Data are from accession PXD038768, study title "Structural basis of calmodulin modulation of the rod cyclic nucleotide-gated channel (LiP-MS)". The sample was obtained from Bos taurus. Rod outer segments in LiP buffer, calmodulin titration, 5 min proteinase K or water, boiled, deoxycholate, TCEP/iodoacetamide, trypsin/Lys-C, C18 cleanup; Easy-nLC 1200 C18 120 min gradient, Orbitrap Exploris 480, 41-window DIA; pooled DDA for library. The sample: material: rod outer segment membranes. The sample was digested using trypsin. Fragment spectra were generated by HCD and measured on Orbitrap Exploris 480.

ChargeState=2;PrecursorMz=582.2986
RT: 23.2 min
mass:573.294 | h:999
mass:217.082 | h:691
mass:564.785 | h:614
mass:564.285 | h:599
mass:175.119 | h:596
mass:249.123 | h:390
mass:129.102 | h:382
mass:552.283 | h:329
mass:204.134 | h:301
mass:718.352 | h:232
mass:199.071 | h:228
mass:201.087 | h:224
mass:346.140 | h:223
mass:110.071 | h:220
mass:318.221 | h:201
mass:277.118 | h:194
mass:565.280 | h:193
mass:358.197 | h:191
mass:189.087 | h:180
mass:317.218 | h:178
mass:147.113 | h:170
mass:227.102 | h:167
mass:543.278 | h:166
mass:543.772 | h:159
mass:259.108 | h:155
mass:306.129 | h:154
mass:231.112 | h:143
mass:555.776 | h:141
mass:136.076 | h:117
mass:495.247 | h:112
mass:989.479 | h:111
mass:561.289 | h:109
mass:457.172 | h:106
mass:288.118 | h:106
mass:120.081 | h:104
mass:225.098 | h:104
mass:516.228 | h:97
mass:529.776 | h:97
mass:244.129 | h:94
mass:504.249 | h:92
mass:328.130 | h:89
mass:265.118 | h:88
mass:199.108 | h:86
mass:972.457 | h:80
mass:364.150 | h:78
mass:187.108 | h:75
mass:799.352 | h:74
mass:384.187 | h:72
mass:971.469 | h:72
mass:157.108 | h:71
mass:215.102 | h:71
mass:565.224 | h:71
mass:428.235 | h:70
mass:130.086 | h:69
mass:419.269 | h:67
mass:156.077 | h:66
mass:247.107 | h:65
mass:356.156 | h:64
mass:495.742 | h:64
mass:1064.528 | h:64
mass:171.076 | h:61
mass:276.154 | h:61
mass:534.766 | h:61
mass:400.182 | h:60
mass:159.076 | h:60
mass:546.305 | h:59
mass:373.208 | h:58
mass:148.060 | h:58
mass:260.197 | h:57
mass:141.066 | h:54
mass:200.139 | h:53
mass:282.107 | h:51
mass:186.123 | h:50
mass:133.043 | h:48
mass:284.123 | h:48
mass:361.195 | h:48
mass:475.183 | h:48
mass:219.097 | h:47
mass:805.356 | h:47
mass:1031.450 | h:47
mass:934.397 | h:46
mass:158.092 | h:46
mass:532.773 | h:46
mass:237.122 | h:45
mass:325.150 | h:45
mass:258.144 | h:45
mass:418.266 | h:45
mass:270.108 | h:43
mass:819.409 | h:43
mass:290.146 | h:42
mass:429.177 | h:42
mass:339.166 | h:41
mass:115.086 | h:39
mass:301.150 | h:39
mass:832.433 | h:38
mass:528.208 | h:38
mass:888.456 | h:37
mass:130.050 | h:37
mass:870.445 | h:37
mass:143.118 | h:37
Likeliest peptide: RLFEGDRDR 95%
Elemental formula: C48H78N18O16 | Calculated mass: 1162.5843 Da | Matched intensity: 21% | Bonds covered: 5 of 8 | From protein: Glucose-6-phosphate isomerase (GPI, Q3ZBD7) | Organism: Bos taurus | Precursor neutral mass: 1162.583 Da | Order taken from the database: L2-E4, G5-D6
Fragment annotation:
mz,ion
573.294,p-H2O++
175.119,y1
718.352,b6
495.247,b8++
989.479,b8
120.081,immonium F
504.249,y8++
972.457,b8-NH3
971.469,b8-H2O
157.108,y1-H2O
428.235,y3-H2O
546.305,b4
158.092,y1-NH3
290.146,y2